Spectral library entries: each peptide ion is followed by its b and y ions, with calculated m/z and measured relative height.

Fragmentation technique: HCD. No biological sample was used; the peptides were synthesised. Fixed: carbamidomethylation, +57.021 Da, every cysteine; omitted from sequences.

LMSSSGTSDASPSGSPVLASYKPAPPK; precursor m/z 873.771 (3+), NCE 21
245.132 26 b2
332.164 12 b3
341.218 9 y3
419.196 5 b4
444.253 1 y8(2+)
479.771 3 y9(2+)
506.228 9 b5
509.308 5 y5
536.313 4 y10(2+)
563.249 6 b6
634.374 19 y12(2+)
637.403 3 y6
664.297 10 b7
677.890 3 y13(2+)
706.401 5 y14(2+)
749.917 3 y15(2+)
751.329 5 b8
798.443 100 y16(2+)
800.466 1 y7
841.959 62 y17(2+)
866.356 14 b9
877.478 47 y18(2+)
887.499 9 y8
934.991 48 y19(2+)
937.393 12 b10
958.536 10 y9
978.507 74 y20(2+)
1024.425 13 b11
1029.031 36 y21(2+)
1057.542 61 y22(2+)
1071.620 5 y10
1101.058 36 y23(2+)
1140.047 1 b24(2+)
1144.574 22 y24(2+)
1188.090 62 y25(2+)
1188.573 81 b25(2+)
1253.610 3 y26(2+)
1267.741 9 y12
1352.563 3 b15
1411.794 3 y14
1548.685 3 b17

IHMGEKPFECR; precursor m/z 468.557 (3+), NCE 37
175.119 13 y1
251.150 36 b2
335.150 29 y2
354.660 17 y5(2+)
382.191 6 b3
418.708 5 y6(2+)
439.212 1 b4
464.192 20 y3
511.740 5 y8(2+)
568.255 2 b5
577.260 7 y9(2+)
611.261 42 y4
708.313 100 y5
836.408 7 y6
965.451 1 y7
1022.472 8 y8
1153.513 2 y9

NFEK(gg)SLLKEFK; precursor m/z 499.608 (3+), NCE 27
147.113 6 y1
262.119 17 b2
276.163 3 y4(2+)
294.181 24 y2
332.705 3 y5(2+)
389.247 2 y6(2+)
391.161 3 b3
423.224 5 y3
432.763 11 y7(2+)
551.319 10 y4
553.832 28 y8(2+)
602.322 4 b9(2+)
618.353 100 y9(2+)
664.403 10 y5
691.888 76 y10(2+)
777.487 3 y6
833.415 2 b6
864.519 10 y7
946.499 1 b7
1106.657 1 y8

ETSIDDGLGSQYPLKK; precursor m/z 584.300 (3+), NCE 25
147.113 2 y1
231.098 4 b2
460.764 5 y8(2+)
485.345 5 y4
517.306 2 y9(2+)
545.816 12 y10(2+)
603.330 17 y11(2+)
648.408 2 y5
660.843 100 y12(2+)
717.385 14 y13(2+)
760.901 27 y14(2+)
811.425 2 y15(2+)
863.499 1 y7
920.520 5 y8

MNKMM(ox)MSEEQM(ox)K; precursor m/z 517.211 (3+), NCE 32
147.113 41 y1
246.091 25 b2
294.148 50 y2
374.186 38 b3
384.166 8 y6(2+)
422.207 18 y3
505.226 35 b4
551.249 72 y4
652.262 30 b5
652.771 47 y10(2+)
680.292 38 y5
709.793 80 y11(2+)
767.324 100 y6
870.334 8 b7
898.365 8 y7
1045.400 21 y8
1176.440 29 y9

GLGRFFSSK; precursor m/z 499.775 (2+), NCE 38
147.113 100 y1
171.113 28 b2
228.134 4 b3
234.145 66 y2
266.156 1 b5(2+)
321.177 34 y3
339.690 1 b6(2+)
384.235 58 b4
414.722 4 y7(2+)
468.245 9 y4
471.264 12 y8(2+)
531.304 25 b5
615.314 10 y5
678.372 36 b6
765.404 38 b7
771.415 3 y6
828.436 49 y7
852.436 18 b8

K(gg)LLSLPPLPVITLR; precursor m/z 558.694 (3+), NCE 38
175.119 7 y1
288.203 2 y2
349.732 17 y6(2+)
356.229 2 b2
383.745 5 b6(2+)
389.251 7 y3
469.313 5 b3
502.335 31 y4
503.326 14 y9(2+)
556.345 7 b4
601.403 17 y5
669.429 75 b5
698.456 100 y6
766.482 6 b6
811.540 5 y7
863.535 2 b7
908.593 15 y8
976.619 3 b8
1005.646 1 y9

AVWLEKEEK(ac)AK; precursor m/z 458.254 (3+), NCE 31
147.113 22 y1
171.113 29 b2
218.150 10 y2
387.721 18 y6(2+)
388.255 17 y3
452.243 14 y7(2+)
508.785 50 y8(2+)
517.298 17 y4
601.824 100 y9(2+)
646.341 40 y5
651.359 5 y10(2+)
774.436 37 y6
903.478 63 y7
1016.562 19 y8